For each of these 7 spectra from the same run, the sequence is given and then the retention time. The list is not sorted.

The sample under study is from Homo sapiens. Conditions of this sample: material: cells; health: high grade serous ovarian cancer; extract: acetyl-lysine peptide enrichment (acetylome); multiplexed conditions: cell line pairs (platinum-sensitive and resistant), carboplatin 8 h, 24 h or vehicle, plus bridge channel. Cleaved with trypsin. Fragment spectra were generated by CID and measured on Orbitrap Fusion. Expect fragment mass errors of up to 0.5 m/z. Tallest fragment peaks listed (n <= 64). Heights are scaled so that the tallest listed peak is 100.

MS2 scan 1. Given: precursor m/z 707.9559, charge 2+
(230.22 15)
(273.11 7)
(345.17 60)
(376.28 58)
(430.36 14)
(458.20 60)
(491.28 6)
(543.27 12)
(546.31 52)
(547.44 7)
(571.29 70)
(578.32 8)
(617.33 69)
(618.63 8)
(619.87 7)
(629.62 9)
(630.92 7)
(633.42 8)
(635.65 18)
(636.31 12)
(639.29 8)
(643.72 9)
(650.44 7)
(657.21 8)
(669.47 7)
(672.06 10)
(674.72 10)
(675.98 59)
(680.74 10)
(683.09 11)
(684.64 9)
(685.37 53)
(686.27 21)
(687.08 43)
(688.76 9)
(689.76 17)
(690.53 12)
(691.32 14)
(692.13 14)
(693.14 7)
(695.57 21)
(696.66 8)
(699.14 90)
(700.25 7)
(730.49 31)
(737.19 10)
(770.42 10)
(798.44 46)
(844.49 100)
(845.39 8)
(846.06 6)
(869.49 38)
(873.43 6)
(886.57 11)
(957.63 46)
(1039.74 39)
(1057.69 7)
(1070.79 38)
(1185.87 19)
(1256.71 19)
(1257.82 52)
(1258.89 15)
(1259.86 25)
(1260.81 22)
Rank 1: [TMT6plex]-DLINLAK[Acetyl]K[TMT6plex]
Probability: 99%
Close rivals: none in contention
Annotation:
345.17	b1
376.28	y1
430.36	a2
458.20	b2
543.27	a3
546.31	y2
547.44	y2 iso1
571.29	b3
617.33	y3
685.37	b4
686.27	b4 iso1
699.14	prec-H2O(2+)
730.49	y4
770.42	a5
798.44	b5
844.49	y5
845.39	y5 iso1
869.49	b6
957.63	y6
1039.74	b7
1070.79	y7
Elution time: 72.7 minutes

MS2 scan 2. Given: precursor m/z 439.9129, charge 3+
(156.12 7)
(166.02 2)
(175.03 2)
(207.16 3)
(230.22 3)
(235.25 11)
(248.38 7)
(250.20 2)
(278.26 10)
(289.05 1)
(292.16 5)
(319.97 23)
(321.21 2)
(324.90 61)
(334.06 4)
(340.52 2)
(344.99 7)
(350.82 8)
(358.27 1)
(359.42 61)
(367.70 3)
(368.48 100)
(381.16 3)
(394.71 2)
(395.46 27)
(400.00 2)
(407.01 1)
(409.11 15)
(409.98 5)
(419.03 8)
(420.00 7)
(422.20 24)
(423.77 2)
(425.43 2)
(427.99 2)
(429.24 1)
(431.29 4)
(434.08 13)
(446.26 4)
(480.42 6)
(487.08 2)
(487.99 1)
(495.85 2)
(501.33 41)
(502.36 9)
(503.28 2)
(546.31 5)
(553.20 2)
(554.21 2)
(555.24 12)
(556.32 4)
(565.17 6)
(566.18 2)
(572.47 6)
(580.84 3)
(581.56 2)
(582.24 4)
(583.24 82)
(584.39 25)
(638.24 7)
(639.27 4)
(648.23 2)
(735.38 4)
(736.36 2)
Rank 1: [TMT6plex]-ESHPHGVK[Acetyl]R
Probability: 99%
Close rivals: none in contention
Annotation:
175.03	y1
319.97	y5(2+)
368.48	y6(2+)
409.11	b5(2+)
434.08	prec-H2O(3+)
446.26	b2
480.42	y8(2+)
501.33	y4
502.36	y4 iso1
555.24	a3
572.47	b8(2+)
583.24	b3
584.39	b3 iso1
638.24	y5
639.27	y5 iso1
735.38	y6
736.36	y6 iso1
Elution time: 6.5 minutes

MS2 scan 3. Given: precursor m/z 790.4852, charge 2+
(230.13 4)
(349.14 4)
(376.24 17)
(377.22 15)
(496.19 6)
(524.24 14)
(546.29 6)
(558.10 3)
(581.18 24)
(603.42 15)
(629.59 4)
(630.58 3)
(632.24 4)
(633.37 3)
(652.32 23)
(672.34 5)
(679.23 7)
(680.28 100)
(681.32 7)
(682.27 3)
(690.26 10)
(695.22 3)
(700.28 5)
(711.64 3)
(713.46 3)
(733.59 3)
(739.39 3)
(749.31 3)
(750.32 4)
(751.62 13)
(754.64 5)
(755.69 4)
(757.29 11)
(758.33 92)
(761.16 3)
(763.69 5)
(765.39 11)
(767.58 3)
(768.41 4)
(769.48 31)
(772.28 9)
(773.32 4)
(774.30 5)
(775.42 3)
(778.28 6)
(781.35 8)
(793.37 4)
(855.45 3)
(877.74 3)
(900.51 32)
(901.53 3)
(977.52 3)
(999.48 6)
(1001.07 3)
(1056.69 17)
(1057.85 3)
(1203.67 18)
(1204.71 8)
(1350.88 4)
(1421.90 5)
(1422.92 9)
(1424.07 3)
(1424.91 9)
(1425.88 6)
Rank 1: [TMT6plex]-FFGVIPSGK[Acetyl]K[TMT6plex]
Probability: 99%
Close rivals: none in contention
Annotation:
349.14	a1
376.24	y1
496.19	a2
524.24	b2
546.29	y2
581.18	b3
603.42	y3
652.32	a4
672.34	y4-H2O
680.28	b4
681.32	b4 iso1
690.26	y4
765.39	a5
781.35	prec-H2O(2+)
793.37	b5
900.51	y6
901.53	y6 iso1
977.52	b7
999.48	y7
1056.69	y8
1057.85	y8 iso1
1203.67	y9
Elution time: 90.9 minutes

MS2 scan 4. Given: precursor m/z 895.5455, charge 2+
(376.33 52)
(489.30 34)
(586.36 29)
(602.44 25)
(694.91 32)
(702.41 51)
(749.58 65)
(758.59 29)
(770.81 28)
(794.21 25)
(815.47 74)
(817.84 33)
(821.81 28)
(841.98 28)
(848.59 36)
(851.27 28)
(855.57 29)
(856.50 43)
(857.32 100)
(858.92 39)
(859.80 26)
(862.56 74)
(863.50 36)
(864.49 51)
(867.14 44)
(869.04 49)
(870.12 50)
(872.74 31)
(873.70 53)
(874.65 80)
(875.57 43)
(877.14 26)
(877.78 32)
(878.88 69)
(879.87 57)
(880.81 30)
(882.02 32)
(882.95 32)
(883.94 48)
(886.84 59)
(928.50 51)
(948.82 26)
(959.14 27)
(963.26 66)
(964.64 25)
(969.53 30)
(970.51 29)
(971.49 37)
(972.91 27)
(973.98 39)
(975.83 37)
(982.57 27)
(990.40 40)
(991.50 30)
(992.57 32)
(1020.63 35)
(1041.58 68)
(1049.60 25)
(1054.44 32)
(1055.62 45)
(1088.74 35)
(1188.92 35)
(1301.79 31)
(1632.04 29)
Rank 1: [TMT6plex]-DNNELLLFILK[TMT6plex]
Probability: 99%
Close rivals: none in contention
Annotation:
376.33	y1
489.30	y2
602.44	y3
702.41	b4
749.58	y4
815.47	b5
862.56	y5
863.50	y5 iso1
886.84	prec-H2O(2+)
928.50	b6
975.83	y6
1041.58	b7
1088.74	y7
1301.79	b9
Elution time: 167.9 minutes

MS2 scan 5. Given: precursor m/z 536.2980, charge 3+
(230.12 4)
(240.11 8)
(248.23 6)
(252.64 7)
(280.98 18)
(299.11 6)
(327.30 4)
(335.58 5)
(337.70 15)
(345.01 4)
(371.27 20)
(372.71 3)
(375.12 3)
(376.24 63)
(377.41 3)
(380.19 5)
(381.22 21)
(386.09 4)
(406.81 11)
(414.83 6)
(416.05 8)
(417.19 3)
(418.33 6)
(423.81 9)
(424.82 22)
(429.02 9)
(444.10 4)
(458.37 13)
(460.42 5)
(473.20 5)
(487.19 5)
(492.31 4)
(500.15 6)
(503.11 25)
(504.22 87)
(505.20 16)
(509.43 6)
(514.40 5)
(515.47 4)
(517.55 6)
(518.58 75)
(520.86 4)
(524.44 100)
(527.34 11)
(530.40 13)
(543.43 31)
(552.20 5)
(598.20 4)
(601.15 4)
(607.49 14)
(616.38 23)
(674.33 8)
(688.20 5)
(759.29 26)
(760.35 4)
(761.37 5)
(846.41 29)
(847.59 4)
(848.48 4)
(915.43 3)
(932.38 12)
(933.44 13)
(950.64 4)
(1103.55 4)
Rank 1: [TMT6plex]-ENQSASSK[Acetyl]QK[TMT6plex]
Probability: 99%
Close rivals: none in contention
Annotation:
252.64	y2(2+)
337.70	y3(2+)
371.27	b5-H2O(2+)
376.24	y1
377.41	y1 iso1
380.19	b5(2+)
381.22	y4(2+)
423.81	b6(2+)
424.82	y5(2+)
458.37	b7-H2O(2+)
460.42	y6(2+)
473.20	b2
504.22	y2
505.20	y2 iso1
530.40	prec-H2O(3+)
543.43	b8-H2O(2+)
552.20	b8(2+)
607.49	b9-H2O(2+)
616.38	b9(2+)
674.33	y3
759.29	b5
760.35	b5 iso1
761.37	y4
846.41	b6
847.59	b6 iso1
915.43	b7-H2O
933.44	b7
1103.55	b8
Elution time: 12.3 minutes

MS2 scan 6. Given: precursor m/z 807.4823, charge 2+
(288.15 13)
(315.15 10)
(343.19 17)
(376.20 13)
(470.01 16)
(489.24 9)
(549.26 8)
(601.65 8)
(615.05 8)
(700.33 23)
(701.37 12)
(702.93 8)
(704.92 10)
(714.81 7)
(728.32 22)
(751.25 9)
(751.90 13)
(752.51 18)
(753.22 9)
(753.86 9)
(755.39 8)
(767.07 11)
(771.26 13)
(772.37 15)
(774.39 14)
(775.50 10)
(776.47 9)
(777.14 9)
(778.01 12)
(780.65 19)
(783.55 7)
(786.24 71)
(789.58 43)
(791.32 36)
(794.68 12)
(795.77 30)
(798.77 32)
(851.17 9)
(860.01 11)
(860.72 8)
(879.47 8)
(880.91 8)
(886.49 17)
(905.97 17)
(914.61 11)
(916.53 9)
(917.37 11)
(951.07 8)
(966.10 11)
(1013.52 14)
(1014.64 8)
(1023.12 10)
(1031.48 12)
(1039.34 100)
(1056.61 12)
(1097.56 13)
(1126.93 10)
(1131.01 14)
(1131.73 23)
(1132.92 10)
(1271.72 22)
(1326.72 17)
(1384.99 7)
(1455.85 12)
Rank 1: [TMT6plex]-LTNGIWVLAELR
Probability: 99%
Close rivals: none in contention
Annotation:
288.15	y2
315.15	a1
343.19	b1
700.33	y6 or a5
728.32	b5
798.77	prec-H2O(2+)
886.49	y7
914.61	b6
1013.52	b7
1014.64	b7 iso1
1056.61	y9
1271.72	y11
1326.72	b10
Elution time: 152.0 minutes

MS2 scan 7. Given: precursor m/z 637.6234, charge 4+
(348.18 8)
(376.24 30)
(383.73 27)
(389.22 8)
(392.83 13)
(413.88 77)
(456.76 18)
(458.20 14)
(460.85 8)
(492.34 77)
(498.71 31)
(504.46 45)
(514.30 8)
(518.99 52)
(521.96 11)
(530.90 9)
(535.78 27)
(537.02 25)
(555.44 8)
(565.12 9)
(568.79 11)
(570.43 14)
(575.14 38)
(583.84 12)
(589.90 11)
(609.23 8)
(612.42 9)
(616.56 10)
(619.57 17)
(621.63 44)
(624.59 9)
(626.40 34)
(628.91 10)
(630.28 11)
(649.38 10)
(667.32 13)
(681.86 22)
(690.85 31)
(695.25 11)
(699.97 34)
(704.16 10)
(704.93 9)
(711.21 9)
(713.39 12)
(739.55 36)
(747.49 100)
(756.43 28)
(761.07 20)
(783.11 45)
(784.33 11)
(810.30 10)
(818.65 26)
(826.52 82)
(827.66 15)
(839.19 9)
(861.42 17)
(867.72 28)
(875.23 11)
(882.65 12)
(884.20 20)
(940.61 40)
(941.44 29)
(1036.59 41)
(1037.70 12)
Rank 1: [TMT6plex]-EVPASAQASGK[Acetyl]TLPIPVQITLR
Probability: 99%
Close rivals: none in contention
Annotation:
389.22	y3
413.88	y7(2+)
458.20	b2
518.99	y9(2+)
555.44	b3
612.42	y5-H2O or y17(3+)
626.40	b4
630.28	y5
649.38	b11(2+)
699.97	b12(2+)
711.21	y12(2+)
713.39	b5
739.55	y13(2+)
756.43	b13(2+) or a6
783.11	y14(2+)
818.65	y15(2+)
826.52	y7
827.66	y7 iso1
861.42	b15(2+)
882.65	y16(2+)
1036.59	y9
1037.70	y9 iso1
Elution time: 102.0 minutes